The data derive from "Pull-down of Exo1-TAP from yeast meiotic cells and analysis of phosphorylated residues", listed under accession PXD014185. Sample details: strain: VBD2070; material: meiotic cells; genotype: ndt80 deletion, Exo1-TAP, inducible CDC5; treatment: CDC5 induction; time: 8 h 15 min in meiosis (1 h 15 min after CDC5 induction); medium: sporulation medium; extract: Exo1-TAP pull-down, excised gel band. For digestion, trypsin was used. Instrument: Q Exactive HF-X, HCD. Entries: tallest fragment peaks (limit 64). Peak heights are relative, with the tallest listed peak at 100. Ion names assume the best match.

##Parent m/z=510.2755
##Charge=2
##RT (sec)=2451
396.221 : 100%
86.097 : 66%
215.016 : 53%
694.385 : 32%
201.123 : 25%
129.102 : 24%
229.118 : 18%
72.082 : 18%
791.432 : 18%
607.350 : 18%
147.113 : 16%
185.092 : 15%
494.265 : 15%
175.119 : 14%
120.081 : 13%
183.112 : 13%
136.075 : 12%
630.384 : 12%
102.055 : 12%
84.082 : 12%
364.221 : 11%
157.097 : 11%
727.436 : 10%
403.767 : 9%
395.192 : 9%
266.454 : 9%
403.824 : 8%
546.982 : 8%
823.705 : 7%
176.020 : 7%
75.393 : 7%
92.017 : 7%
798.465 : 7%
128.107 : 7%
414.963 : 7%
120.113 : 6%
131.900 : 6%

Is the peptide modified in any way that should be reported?
The answer is yes: oxidation on M7.

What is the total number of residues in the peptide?
Length: 9 residues.

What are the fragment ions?
* 72.08 = Imm-V
* 84.08 = Imm-K-NH3
* 86.10 = Imm-L/I
* 129.10 = y1-H2O
* 147.11 = y1
* 157.10 = int. PS-CO
* 185.09 = int. PS
* 201.12 = a2
* 229.12 = b2
* 364.22 = y7-CH4SO++
* 395.19 = y3
* 396.22 = y7++
* 494.27 = y4
* 607.35 = y5
* 630.38 = y6-CH4SO
* 694.39 = y6
* 727.44 = y7-CH4SO
* 791.43 = y7

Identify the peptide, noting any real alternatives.
LDPSLVM(+15.99)TK
Conf.: confident, 99%

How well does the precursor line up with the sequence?
The theoretical value, m/z 510.2757, yields a relative error of -0.4 ppm.

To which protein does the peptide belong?
NAD-specific glutamate dehydrogenase (GDH2, P33327), residues 543 to 551.